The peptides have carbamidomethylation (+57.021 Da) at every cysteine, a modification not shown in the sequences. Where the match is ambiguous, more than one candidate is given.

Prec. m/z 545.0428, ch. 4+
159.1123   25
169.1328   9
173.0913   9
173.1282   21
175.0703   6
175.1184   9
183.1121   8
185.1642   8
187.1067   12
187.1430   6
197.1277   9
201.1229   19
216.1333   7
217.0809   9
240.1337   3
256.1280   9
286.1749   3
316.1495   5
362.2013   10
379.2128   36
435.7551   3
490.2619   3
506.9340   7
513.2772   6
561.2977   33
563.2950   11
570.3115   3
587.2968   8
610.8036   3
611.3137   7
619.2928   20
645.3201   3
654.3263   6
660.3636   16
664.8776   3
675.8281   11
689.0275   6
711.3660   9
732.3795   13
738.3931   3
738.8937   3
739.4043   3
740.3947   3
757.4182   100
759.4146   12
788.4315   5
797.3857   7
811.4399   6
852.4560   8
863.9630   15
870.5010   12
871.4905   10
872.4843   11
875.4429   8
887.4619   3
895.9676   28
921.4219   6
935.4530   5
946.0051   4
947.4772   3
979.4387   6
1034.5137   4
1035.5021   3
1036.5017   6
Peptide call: ISSVSEVM[Oxidation]KDSKLPVAQSQK
How sure: confident, 99%
Molecular formula: C92H161N25O33S; Calculated monoisotopic mass: 2176.1409 Da; Precursor error: +0.5 ppm; Share of listed intensity explained: 65%; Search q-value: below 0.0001; Residues the ladder does not order: I1-S2, S3-V4, E6-V7, K9-K12, S18-K20
Annotated peaks:
* 159.1123 = internal-SV-CO
* 169.1328 = internal-PV-CO
* 173.0913 = y3-NH3++
* 173.1282 = a2
* 175.0703 = internal-SS
* 183.1121 = b2-H2O
* 187.1067 = internal-SV
* 197.1277 = internal-PV
* 201.1229 = b2
* 216.1333 = internal-SK
* 217.0809 = internal-SE
* 316.1495 = internal-VSE
* 362.2013 = y3
* 379.2128 = y7++
* 435.7551 = y8++
* 490.2619 = y4
* 561.2977 = y5
* 611.3137 = internal-PVAQSQ
* 645.3201 = b12-H2O++
* 654.3263 = b12++
* 660.3636 = y6
* 664.8776 = y12++
* 738.3931 = y13++
* 738.8937 = y13++ M+1
* 739.4043 = y7-H2O
* 740.3947 = y7-NH3
* 757.4182 = y7
* 852.4560 = y15++
* 863.9630 = y16-CH4SO++
* 870.5010 = y8
* 887.4619 = y16-NH3++
* 895.9676 = y16++

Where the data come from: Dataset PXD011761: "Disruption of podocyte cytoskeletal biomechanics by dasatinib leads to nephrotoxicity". Organism(s): Mus musculus. Conditions of this sample: strain: conditionally immortalized mouse podocyte line; material: differentiated podocytes (cultured cells); treatment: dasatinib; dose: 2 µM; time: 1 h treatment; extract: phosphotyrosine immunoprecipitation, in-gel trypsin digest. Protease: trypsin. For these measurements the instrument was Q Exactive.